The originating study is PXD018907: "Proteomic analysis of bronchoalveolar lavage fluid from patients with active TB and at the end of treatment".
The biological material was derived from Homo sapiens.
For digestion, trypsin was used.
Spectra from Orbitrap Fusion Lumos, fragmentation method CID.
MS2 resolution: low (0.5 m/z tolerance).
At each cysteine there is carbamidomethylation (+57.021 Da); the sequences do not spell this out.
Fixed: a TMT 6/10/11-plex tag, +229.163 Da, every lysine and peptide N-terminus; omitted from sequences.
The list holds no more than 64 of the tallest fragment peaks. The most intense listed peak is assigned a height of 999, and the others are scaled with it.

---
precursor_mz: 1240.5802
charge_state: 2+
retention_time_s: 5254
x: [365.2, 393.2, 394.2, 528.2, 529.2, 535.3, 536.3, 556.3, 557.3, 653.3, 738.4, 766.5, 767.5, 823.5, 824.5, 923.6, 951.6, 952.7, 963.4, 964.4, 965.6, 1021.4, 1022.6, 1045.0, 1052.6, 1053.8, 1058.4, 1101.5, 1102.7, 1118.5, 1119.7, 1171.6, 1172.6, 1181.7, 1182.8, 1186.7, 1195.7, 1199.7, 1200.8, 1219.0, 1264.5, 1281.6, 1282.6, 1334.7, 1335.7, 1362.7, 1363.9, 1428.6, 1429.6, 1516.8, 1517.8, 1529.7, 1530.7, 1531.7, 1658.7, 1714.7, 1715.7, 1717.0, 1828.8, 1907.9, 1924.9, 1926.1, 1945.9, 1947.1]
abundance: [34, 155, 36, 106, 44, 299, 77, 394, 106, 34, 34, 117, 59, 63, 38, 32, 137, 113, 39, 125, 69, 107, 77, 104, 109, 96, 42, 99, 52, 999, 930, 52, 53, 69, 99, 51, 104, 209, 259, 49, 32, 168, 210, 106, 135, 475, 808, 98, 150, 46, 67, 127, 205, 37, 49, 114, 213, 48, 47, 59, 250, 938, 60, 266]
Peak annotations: y4 at 535.3, y8 at 964.4, y9 +G at 1021.4, y10 +P at 1118.5, y11 +Y at 1281.6, y12 +F at 1428.6, y13 +T at 1529.7, y15 +GQ at 1714.7, y17 +PL at 1924.9, b1 +Y at 393.2, b2 +Y at 556.3, b3 +P at 653.3, b4 +L at 766.5, b5 +G at 823.5, b6 +Q at 951.6, b7 +T at 1052.6, b8 +F at 1199.7, b9 +Y at 1362.7, b11 +PG at 1516.8, b15 at 1945.9, y10-NH3 at 1101.5, y11-NH3 at 1264.5, y17-NH3 at 1907.9, b8-H2O at 1181.7, a1 at 365.2, a2 at 528.2, a4 at 738.4, a6 at 923.6, a8 at 1171.6, a9 at 1334.7, b1 isotope at 394.2, y4 isotope at 536.3, b2 isotope at 557.3, b4 isotope at 767.5, b5 isotope at 824.5, y10-NH3 isotope at 1102.7
Ranking: {"YYPLGQTFYPGPGCDSLCR": 0.99}
Modifications: only the fixed ones
Monoisotopic mass: 2479.1503 Da
Cleavages seen: 12 of 18
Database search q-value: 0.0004
Source protein: IgGFc-binding protein (FCGBP, Q9Y6R7)
Species: Homo sapiens
Residues whose order the peaks leave open: P12-D15, S16-R19